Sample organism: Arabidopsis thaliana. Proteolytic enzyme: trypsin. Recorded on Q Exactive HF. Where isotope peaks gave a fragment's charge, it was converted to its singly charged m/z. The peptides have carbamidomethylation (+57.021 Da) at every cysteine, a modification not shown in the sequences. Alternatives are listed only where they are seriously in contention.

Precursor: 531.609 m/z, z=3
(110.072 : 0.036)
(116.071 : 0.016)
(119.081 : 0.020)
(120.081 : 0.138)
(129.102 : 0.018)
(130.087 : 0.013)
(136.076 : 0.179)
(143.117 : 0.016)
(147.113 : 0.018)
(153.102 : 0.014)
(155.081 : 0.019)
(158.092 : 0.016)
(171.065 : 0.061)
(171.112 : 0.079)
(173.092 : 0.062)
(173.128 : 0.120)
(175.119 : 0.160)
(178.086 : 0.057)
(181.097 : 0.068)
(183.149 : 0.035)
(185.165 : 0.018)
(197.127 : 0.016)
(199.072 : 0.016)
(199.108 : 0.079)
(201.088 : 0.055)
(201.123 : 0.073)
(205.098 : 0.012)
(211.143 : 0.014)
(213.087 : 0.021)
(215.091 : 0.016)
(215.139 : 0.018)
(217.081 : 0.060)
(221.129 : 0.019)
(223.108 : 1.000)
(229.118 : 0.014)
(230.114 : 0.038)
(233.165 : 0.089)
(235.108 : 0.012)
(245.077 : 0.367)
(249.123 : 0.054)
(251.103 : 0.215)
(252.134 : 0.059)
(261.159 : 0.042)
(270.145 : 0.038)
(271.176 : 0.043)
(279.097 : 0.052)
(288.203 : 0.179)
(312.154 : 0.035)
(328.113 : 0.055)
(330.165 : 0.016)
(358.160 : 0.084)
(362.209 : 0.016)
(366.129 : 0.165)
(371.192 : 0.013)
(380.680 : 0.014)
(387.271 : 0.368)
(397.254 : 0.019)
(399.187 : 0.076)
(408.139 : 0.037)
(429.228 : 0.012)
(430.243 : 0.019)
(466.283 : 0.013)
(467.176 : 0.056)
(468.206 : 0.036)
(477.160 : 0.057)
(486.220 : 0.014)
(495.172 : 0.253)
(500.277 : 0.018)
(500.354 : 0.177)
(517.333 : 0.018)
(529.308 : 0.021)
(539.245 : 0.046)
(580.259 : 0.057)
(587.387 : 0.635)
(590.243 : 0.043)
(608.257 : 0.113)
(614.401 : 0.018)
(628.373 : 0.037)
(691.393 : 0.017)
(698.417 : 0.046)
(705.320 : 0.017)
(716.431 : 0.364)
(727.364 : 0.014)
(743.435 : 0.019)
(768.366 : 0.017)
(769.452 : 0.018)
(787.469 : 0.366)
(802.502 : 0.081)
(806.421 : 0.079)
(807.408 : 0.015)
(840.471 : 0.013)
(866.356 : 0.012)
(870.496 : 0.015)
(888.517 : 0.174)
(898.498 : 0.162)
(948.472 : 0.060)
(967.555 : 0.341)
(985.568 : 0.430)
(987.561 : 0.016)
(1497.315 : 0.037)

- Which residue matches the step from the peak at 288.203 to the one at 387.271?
  A gap of 99.068 fits valine (V), residue mass 99.068.

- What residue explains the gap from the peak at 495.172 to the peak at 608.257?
  Observed 113.085, residue mass 113.084, matched to leucine or isoleucine (L/I).

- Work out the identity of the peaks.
  175.12 y1, 288.20 y2, 387.27 y3, 500.35 y4, 587.39 y5, 716.43 y6, 787.47 y7, 888.52 y8, 985.57 y9, 251.10 b2, 366.13 b3, 495.17 b4, 608.26 b5, 158.09 y1-NH3, 271.18 y2-NH3, 698.42 y6-H2O, 769.45 y7-H2O, 870.50 y8-H2O, 967.56 y9-H2O, 477.16 b4-H2O, 590.24 b5-H2O, 223.11 a2, 467.18 a4, 580.26 a5, 155.08 internal TA-H2O, 171.11 internal PT-CO, 173.09 internal TA, 173.13 internal SL-CO, 181.10 internal PT-H2O, 183.15 internal IP-CO, 199.07 internal ES-H2O, 199.11 internal PT, 201.09 internal AE, 201.12 internal SL, 211.14 internal IP, 217.08 internal ES, 245.08 internal DE, 252.13 internal PTA-H2O, 270.15 internal PTA, 279.10 internal YD, 312.15 internal ESL-H2O, 330.17 internal ESL, 358.16 internal DEI, 399.19 internal PTAE, 408.14 internal YDE, 486.22 internal PTAES, 136.08 Y immonium

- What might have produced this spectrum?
  SYDEIPTAESLVIR, 0.99

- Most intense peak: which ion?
  m/z 223.108 is due to a2, that is, the first 2 residues (SY), charge 1+, minus CO.

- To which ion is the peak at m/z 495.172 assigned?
  m/z 495.172 is b4: the first 4 residues (SYDE), charge 1+.

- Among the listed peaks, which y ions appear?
  y1, y2, y3, y4, y5, y6, y7, y8 and y9.